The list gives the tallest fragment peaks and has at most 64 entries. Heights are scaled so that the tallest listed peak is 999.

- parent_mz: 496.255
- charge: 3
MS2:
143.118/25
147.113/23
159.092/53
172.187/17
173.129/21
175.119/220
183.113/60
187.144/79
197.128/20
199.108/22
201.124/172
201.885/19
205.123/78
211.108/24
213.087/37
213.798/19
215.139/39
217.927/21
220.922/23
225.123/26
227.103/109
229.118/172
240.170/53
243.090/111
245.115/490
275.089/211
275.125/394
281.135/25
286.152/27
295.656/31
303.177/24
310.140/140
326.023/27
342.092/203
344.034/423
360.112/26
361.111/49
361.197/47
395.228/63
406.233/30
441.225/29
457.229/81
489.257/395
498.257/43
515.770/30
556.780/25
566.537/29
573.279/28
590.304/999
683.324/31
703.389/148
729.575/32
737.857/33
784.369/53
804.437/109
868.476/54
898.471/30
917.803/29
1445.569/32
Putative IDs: {"LDIDPETITWQR": "very strong, 99%"}
Mods: none
Calculated monoisotopic mass: 1485.7464 Da
Matched intensity: 50%
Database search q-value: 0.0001
From protein: C-1-tetrahydrofolate synthase, cytoplasmic (Mthfd1, Q922D8)
Observed mass: 1485.743 Da
Order not fixed by the main ion series: L1-D2, P5-E6
Fragment ions:
mz,ion
159.092,Imm-W
175.119,y_1
187.144,int(TI-CO)
197.128,int(TI-H2O)
199.108,int(PE-CO)
201.124,a_2
211.108,b_2-H2O
213.087,int(DP)
215.139,int(TI)
227.103,int(PE)
229.118,b_2
286.152,y_2-NH3
295.656,y_4++
303.177,y_2
457.229,b_4
489.257,y_3
515.770,y_8++
573.279,y_9++
590.304,y_4
683.324,b_6
703.389,y_5
784.369,b_7
804.437,y_6

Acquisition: Organism(s): Mus musculus. Sample conditions: material: RNA pull-down eluate from differentiated neuronal cell lysate; extract: desthiobiotinylated RNA affinity purification. Peptides were produced with trypsin as the protease. Instrument | Q Exactive HF. Multiply charged fragments may be listed at their singly charged m/z, since the data were charge-deconvoluted.